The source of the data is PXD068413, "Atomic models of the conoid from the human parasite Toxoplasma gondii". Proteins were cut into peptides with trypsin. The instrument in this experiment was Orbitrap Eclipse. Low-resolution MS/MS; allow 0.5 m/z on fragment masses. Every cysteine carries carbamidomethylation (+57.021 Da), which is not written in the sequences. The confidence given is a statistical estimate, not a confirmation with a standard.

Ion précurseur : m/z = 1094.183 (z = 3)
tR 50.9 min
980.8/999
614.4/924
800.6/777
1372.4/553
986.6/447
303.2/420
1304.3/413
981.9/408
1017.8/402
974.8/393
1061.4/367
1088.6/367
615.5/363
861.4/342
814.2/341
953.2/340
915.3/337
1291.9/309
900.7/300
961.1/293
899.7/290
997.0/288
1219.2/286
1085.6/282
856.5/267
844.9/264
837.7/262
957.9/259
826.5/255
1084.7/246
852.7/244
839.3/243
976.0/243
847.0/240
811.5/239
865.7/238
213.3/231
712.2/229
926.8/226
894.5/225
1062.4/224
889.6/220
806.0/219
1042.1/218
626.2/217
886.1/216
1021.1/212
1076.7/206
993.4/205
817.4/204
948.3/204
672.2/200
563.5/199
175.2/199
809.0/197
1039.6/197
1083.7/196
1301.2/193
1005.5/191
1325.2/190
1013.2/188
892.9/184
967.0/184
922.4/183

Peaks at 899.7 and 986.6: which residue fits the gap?
The distance between the peaks is 86.9, which fits the residue mass of serine (S), 87.0.

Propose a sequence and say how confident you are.
VLEPVHADSKEEELDDDEDESVSVPVDKR [firm]

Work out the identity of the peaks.
980.8 is y26^3; 614.4 is y5; 800.6 is y7; 1372.4 is y24^2; 986.6 is y9; 303.2 is y2; 1061.4 is y28^3; 1088.6 is prec-18^3; 615.5 is y5+i; 861.4 is b8; 915.3 is y24^3; 899.7 is y8; 837.7 is b15-18^2; 213.3 is b2; 1076.7 is b10; 948.3 is b9 or y25^3; 175.2 is y1; 1083.7 is b19^2; 1325.2 is b24-18^2; 922.4 is b25^3

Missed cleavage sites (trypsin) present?
2, after K10 and K28.

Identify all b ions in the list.
b2, b8, b10, b19 and b25.